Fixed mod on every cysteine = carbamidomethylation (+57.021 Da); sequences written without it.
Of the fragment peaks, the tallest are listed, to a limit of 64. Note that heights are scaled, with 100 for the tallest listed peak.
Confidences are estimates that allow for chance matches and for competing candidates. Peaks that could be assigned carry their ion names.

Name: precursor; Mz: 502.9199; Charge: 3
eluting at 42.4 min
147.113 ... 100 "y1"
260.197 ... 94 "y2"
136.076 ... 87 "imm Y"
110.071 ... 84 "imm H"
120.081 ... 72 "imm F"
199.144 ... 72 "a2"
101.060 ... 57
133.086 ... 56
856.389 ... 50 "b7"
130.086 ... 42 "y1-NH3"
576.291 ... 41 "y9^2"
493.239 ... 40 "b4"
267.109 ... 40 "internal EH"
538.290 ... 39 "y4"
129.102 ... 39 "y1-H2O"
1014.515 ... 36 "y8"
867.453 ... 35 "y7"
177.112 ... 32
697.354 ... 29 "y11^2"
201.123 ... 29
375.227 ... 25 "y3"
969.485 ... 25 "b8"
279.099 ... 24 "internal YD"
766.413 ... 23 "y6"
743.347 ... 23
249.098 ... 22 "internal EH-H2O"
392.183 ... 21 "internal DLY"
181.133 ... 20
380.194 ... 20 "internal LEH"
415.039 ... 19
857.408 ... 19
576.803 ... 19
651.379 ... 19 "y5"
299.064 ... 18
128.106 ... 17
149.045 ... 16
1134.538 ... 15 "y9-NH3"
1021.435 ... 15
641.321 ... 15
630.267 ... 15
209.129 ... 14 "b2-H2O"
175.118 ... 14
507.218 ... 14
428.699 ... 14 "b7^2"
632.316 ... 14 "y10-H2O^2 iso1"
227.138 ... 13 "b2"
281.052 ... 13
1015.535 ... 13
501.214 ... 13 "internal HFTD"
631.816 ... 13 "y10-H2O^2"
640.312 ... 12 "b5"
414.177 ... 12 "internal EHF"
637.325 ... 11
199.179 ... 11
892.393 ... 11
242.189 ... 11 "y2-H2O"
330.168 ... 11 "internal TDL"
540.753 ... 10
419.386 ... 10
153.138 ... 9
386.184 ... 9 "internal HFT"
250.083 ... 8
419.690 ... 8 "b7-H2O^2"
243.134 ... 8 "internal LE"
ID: (ac)-ALEHFTDLYDIK
Assignment confidence: very strong
Monoisotopic mass: 1505.7402 Da
Explained intensity: 72%
Bond coverage: 11 of 11

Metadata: Taxon: Homo sapiens. Digestion was done with trypsin. Fragmentation type: HCD.